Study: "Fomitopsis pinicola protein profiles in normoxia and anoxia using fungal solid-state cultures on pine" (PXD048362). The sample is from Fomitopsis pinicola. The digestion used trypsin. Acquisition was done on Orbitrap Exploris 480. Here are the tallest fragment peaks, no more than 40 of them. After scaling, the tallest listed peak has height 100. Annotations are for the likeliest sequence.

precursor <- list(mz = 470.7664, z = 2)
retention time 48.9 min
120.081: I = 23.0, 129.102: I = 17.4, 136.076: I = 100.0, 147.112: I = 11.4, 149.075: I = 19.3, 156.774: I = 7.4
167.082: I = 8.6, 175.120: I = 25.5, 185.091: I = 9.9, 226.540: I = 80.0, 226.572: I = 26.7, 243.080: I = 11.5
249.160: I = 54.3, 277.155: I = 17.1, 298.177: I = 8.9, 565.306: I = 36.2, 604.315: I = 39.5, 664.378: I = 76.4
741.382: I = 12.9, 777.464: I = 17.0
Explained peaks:
ion	m/z
imm Y	136.076
y1	175.120
a2	249.160
b2	277.155
y4	565.306
y5	664.378
y6	777.464
Best match: YLVYNLR
ID confidence: 0.99
Modifications: none
Elemental formula: C45H69N11O11
Calculated mass: 939.5178 Da
Error: +0.5 ppm
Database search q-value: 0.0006
Order not fixed by the main ion series: Y4-L6